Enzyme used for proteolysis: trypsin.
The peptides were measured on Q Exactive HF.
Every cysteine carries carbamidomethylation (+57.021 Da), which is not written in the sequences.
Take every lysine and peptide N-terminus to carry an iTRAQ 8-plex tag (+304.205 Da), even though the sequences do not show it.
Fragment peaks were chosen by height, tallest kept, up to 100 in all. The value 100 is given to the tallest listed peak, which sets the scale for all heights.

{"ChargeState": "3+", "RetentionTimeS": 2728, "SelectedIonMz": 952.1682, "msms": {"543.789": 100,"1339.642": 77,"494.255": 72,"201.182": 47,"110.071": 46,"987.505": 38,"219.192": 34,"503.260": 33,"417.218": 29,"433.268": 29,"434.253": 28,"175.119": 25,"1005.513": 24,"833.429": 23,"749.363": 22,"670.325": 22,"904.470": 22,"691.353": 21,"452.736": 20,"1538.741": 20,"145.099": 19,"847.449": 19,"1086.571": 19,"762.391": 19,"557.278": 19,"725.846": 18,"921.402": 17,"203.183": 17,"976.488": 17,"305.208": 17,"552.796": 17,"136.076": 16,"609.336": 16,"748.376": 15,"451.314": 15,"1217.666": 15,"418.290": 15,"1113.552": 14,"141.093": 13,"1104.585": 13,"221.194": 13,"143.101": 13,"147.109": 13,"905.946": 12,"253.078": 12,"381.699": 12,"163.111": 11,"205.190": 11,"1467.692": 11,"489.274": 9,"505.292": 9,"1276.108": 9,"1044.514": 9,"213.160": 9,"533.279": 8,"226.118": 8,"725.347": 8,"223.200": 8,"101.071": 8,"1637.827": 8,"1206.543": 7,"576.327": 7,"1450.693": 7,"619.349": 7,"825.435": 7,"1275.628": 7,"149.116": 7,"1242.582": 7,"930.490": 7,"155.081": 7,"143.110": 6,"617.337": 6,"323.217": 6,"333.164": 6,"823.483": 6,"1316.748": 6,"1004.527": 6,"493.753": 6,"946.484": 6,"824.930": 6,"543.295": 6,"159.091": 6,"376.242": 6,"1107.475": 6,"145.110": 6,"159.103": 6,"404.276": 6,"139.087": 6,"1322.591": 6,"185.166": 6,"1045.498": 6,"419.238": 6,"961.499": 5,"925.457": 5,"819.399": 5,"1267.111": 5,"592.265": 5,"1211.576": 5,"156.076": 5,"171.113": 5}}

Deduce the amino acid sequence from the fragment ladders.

The precursor at m/z 952.1682 with charge 3+ has a neutral mass of 2853.483 Da.

Stepping through the y ions from the C-terminus, beginning from water plus a proton (19.018):
y1 175.119: +156.101 = R
y(n) 489.274: +314.155 = maybe Q + W; order not shown
y(n) 617.337: +128.063 = Q
y(n) 748.376: +131.039 = M
y(n) 847.449: +99.073 = V
y(n) 976.488: +129.039 = E
y(n) 1113.552: +137.064 = H
y(n) 1242.582: +129.030 = E
y(n) 1339.642: +97.060 = P
y(n) 1467.692: +128.050 = Q
y(n) 1538.741: +71.049 = A
y(n) 1637.827: +99.086 = V
How far from the last y ion to MH+? 1216.66 = an unresolved gap

b ladder as read from the N-terminus, with a proton (1.007) as the base:
b1 434.253: +433.246 = E with the terminal +304.21
b2 505.292: +71.039 = A
b3 576.327: +71.035 = A
b4 691.353: +115.026 = D
b5 762.391: +71.038 = A
b6 833.429: +71.038 = A
b7 904.470: +71.041 = A
b8 1005.513: +101.043 = T
b9 1104.585: +99.072 = V
b10 1217.666: +113.081 = L/I
b11 1316.748: +99.082 = V

Result: EAADAAATVLVAQPEHEVMQ<314.155>R, incomplete where a mass is shown. L stands for leucine or isoleucine, which have the same mass.

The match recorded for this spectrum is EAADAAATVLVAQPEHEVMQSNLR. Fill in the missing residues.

314.155 Da is SNL, whose residues add up to 314.159.
Its calculated mass is 2853.460 Da, and the precursor gives 2853.483.

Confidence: fairly high
Assigned peaks:
  1339.642 y11+
  110.071 imm(H)
  987.505 b8-H2O+
  434.253 b1+
  175.119 y1+
  1005.513 b8+
  833.429 b6+
  670.325 y11++
  904.470 b7+
  691.353 b4+
  1538.741 y13+
  847.449 y7+
  1086.571 b9-H2O+
  762.391 b5+
  557.278 y9++
  725.846 y12-NH3++
  976.488 y8+
  748.376 y6+
  1217.666 b10+
  1113.552 y9+
  1104.585 b9+
  1467.692 y12+
  489.274 y4+
  505.292 b2+
  213.160 int VL
  226.118 int QP
  725.347 y12-H2O++
  101.071 imm(Q)
  1637.827 y14+
  576.327 b3+
  1450.693 y12-NH3+
  1275.628 b22-NH3++
  1242.582 y10+
  617.337 y5+
  1316.748 b11+
  1004.527 b17++
  946.484 precursor-NH3+++
  185.166 int VL-CO
  819.399 y14++
  171.113 int VA